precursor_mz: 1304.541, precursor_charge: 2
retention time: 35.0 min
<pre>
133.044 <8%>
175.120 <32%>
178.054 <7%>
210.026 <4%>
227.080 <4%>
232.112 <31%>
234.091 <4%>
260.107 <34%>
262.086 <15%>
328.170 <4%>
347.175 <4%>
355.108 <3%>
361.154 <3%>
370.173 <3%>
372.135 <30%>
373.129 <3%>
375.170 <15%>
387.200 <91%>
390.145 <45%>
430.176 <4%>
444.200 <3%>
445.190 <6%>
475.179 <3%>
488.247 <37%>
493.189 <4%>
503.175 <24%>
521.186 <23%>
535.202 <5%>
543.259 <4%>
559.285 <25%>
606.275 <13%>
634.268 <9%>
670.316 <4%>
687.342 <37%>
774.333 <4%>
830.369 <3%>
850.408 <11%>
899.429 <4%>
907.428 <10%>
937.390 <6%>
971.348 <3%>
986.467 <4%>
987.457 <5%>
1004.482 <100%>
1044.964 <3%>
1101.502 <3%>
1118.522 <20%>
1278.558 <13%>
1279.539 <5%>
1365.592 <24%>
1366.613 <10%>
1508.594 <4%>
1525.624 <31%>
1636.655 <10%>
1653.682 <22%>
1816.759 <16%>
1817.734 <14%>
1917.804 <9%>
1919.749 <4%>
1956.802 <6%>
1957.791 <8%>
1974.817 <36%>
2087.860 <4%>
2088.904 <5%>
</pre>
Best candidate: C[Carbamidomethyl]VNM[Oxidation]IGTYQC[Carbamidomethyl]SC[Carbamidomethyl]NPGYQATPDR (0.99)
Calculated monoisotopic mass: 2607.0611 Da
Cleavages seen: 18 of 21
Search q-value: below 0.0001
Protein: Fibrillin-2 (FBN2, P35556)
Protein's organism: Homo sapiens
Measured neutral mass: 2607.067 Da
Residues the ladder does not order: C1-V2, N3-M4, P20-D21
Explained peaks: 1004.482 is y9+ | 387.200 is y3+ | 488.247 is y4+ | 687.342 is y6+ | 1974.817 is y17+ | 260.107 is b2+ | 175.120 is y1+ | 232.112 is a2+ | 1525.624 is y13+ | 372.135 is internal C[Carbamidomethyl]NP | 559.285 is y5+ | 1365.592 is y12+ | 503.175 is b4-H2O+ | 521.186 is b4+ | 1653.682 is y14+ | 1118.522 is y10+ | 1816.759 is y15+ | 262.086 is internal NM[Oxidation] | 375.170 is internal NM[Oxidation]I | 1278.558 is y11+ | 606.275 is a5+ | 850.408 is y7+ | 1636.655 is y14-NH3+ | 907.428 is y8+ | 1917.804 is y16+ | 634.268 is b5+ | 133.044 is a1+ | 1957.791 is y17-NH3+ | 1956.802 is y17-H2O+ | 937.390 is b8-H2O+ | 987.457 is y9-NH3+ | 670.316 is y6-NH3+ | 234.091 is internal NM[Oxidation]-CO | 986.467 is y9-H2O+ | 493.189 is a4+ | 774.333 is b7-H2O+ | 1508.594 is y13-NH3+ | 361.154 is internal VNM[Oxidation] | 1101.502 is y10-NH3+ | 370.173 is y3-NH3+

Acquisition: The sample was obtained from Homo sapiens. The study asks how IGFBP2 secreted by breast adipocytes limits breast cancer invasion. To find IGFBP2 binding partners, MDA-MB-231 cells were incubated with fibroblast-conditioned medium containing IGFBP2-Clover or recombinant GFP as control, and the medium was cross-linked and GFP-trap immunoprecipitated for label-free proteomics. Conditions of this sample: material: conditioned medium; extract: GFP-trap immunoprecipitation after DTBP cross-linking. Protease for the digest: trypsin. Acquisition details: instrument Q Exactive HF, fragmentation HCD.